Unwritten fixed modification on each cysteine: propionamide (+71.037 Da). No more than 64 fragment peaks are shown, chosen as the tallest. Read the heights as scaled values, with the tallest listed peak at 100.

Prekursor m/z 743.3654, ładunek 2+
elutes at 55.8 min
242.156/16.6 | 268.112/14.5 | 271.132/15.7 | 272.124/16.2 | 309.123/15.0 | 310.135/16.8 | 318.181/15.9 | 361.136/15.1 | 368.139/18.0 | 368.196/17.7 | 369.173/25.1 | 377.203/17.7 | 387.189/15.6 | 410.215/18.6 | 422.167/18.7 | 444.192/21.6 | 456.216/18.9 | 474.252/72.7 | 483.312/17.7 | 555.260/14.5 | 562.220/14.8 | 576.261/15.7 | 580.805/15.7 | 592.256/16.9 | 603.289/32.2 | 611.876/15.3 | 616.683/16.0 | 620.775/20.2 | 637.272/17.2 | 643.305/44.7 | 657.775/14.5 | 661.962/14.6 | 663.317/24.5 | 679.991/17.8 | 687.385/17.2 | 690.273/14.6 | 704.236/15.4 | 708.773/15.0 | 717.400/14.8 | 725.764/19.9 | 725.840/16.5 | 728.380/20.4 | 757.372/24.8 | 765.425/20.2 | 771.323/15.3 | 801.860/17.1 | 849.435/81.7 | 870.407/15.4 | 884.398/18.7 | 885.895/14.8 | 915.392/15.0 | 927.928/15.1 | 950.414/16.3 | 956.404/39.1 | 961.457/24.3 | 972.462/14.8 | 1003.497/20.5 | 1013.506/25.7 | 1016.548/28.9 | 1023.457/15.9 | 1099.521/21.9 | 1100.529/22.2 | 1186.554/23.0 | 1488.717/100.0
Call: IDASSYFVEPETK (confidence 0.99)
Mass error: +8.6 ppm | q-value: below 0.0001 | Protein's organism: Homo sapiens
Marked peaks: 377.203 (y(3)); 474.252 (y(4)); 603.289 (y(5)); 849.435 (y(7)); 1099.521 (y(9)); 1186.554 (y(10)); 387.189 (b(4)); 637.272 (b(6)); 620.775 (y(11)-NH3^2); 369.173 (b(4)-H2O); 456.216 (b(5)-H2O); 1100.529 (y(9)+i)

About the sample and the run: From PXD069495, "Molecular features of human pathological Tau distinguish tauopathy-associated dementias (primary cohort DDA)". The sample was obtained from Homo sapiens. Sample details: material: cerebral cortex; clinical group: Alzheimer disease; extract: sarkosyl-insoluble fraction. Cleavage enzyme: trypsin. Measurements were performed with timsTOF Pro as the instrument.